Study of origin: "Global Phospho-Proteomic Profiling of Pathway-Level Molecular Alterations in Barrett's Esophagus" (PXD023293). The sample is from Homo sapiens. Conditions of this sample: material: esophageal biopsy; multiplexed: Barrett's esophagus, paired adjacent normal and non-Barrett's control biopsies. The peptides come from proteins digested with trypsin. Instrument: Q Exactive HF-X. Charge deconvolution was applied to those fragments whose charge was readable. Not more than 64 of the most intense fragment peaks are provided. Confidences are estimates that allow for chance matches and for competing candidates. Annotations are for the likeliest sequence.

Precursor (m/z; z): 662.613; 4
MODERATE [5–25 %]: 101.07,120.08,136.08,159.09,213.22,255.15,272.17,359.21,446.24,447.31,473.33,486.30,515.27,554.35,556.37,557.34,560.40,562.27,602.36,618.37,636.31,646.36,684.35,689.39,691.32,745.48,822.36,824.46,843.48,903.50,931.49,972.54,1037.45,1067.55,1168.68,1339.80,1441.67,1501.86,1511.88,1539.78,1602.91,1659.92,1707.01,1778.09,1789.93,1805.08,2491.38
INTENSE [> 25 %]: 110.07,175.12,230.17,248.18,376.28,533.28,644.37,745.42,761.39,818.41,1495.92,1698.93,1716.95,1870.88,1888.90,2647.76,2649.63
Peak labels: {"175.12": "y1", "272.17": "y2", "486.30": "y4", "557.34": "y5", "644.37": "y6", "745.42": "y7", "972.54": "y9", "1501.86": "y12", "1602.91": "y13", "1659.92": "y14", "1716.95": "y15", "359.21": "b1", "446.24": "b2", "533.28": "b3", "646.36": "b4", "761.39": "b5", "818.41": "b6", "931.49": "b7", "1789.93": "b14", "255.15": "y2-NH3", "1698.93": "y15-H2O", "515.27": "b3-H2O", "618.37": "a4", "903.50": "a7", "230.17": "cleaved tag"}
Peptide: [+229.1629]-ESSLDGLGGTGK[+229.1629]DNLTSATLPR, very high, 99%
Modifications: a TMT 6/10/11-plex tag on the N-terminus and a TMT 6/10/11-plex tag on K12
Monoisotopic mass: 2646.4230 Da
Explained intensity: 49%
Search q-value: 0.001
Order taken from the database: G11-D13, T19-L20